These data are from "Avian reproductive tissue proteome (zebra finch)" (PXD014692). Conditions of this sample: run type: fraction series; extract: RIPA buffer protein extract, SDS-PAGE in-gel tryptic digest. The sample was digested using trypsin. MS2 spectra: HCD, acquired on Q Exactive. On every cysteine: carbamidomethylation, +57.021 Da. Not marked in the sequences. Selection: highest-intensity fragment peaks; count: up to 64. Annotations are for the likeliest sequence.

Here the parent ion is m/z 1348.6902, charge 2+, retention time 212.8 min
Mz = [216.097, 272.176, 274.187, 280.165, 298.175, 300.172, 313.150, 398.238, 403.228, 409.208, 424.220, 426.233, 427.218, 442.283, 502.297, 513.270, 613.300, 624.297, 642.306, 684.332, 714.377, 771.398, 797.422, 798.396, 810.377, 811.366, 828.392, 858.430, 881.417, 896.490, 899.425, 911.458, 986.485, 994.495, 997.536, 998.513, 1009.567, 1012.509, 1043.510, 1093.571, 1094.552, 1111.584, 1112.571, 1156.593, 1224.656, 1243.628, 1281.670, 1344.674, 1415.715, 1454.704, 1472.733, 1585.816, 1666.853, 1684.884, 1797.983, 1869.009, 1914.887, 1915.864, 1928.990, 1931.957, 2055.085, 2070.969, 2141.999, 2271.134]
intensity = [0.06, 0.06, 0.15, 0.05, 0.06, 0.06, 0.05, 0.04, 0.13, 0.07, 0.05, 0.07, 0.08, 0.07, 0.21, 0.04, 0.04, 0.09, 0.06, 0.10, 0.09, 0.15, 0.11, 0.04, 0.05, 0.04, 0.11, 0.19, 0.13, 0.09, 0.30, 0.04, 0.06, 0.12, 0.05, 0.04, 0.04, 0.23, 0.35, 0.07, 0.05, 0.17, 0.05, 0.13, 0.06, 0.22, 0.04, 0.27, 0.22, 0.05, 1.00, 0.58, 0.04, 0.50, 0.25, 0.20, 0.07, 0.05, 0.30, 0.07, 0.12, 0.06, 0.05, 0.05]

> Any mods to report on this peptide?
No, none to report.

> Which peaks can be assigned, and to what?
{"y15": 1472.733, "y16": 1585.816, "y17": 1684.884, "y10": 1043.510, "b8": 899.425, "y13": 1344.674, "y18": 1797.983, "b9": 1012.509, "y14": 1415.715, "y12": 1243.628, "y4": 502.297, "y19": 1869.009, "y8": 858.430, "b10": 1111.584, "y7": 771.398, "y2": 274.187, "b8-H2O": 881.417, "y3": 403.228, "y11": 1156.593, "y20": 2055.085, "b9-H2O": 994.495, "b7": 828.392, "PLSEWA internal": 684.332, "y6": 714.377, "b6-H2O": 624.297, "PLSE internal": 427.218, "b4-NH3": 409.208, "b4": 426.233, "b10-H2O": 1093.571, "b2": 216.097, "b6": 642.306, "b11": 1224.656, "y9": 986.485, "PLS internal": 298.175, "b7-H2O": 810.377, "PLS-H2O internal": 280.165, "b3": 313.150, "b10-NH3": 1094.552, "PLSEW internal": 613.300, "b7-NH3": 811.366, "a4": 398.238, "b5": 513.270, "b12": 1281.670}

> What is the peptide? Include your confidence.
{"TNPLSEWAIVLGATSLGQSGPDVEVR": 0.90}

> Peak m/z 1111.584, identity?
m/z 1111.584 is due to b10, that is, the first 10 residues (TNPLSEWAIV), charge 1+.

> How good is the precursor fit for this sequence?
The calculated m/z equals 1348.6981; accordingly, the error equals -5.9 ppm.